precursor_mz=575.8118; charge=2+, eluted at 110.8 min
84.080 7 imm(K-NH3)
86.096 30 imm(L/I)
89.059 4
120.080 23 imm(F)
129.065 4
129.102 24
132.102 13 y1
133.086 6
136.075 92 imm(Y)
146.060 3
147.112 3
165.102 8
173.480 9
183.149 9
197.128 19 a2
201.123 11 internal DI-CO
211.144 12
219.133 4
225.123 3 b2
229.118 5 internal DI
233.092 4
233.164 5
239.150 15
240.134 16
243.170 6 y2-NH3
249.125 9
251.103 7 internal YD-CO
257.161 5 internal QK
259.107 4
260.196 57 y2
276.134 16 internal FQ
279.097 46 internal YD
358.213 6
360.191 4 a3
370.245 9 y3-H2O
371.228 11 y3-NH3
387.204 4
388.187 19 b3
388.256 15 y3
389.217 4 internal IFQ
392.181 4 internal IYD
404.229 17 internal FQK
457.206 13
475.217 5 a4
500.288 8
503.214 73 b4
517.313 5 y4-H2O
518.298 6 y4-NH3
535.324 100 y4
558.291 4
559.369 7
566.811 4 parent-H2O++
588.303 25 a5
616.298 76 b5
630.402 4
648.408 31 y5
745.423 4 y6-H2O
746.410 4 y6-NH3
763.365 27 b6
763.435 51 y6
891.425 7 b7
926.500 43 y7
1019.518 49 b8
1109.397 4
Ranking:
* [-17.0265]-QIYDIFQKL - high, 99%
Modified residues: cyclisation to pyroglutamate on the N-terminus
Error: +1.8 ppm
Matched intensity: 83%
Taxon: Homo sapiens
Precursor neutral mass: 1149.609 Da
Order not shown by the fragments: Q1-I2

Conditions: Organism: Homo sapiens. Sample conditions: run type: fraction series; strain: SK-N-MC expressing HLA-A*02:01; material: cells; health: Ewing sarcoma; treatment: untreated; extract: HLA class I peptides (bb7.2 immunoprecipitation); fraction: 7. These are peptides measured without any protease digest. These spectra were measured on Orbitrap Fusion.